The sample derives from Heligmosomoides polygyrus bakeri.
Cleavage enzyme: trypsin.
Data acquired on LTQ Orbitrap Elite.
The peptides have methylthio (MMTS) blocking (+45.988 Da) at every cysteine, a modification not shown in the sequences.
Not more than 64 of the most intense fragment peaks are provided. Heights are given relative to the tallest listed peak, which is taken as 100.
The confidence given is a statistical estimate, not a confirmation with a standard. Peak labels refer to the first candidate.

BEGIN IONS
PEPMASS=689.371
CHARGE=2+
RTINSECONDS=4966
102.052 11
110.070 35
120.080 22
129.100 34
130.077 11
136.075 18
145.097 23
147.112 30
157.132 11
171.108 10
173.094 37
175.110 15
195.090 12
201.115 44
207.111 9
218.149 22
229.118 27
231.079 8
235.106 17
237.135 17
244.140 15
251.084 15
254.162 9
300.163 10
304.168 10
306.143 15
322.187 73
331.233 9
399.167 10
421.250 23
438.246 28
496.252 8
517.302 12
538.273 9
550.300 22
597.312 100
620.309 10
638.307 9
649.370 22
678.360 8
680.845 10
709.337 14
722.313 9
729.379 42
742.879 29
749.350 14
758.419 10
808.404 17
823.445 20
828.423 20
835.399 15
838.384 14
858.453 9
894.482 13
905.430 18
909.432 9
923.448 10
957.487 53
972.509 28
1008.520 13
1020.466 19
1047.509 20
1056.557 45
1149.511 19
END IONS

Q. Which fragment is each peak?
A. imm H 110.070; y1-H2O 129.100; y1 147.112; a2 157.132; y2 218.149; b3 322.187; y3 331.233; b4 421.250; y5 517.302; b5 550.300; y11 2+ 597.312; b6 649.370; y7 729.379; y9 957.487; b10 1047.509; y10 1056.557

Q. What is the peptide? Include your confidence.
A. AIHVEVPDADIAK
Reliability: 0.99
Lower-ranked matches: none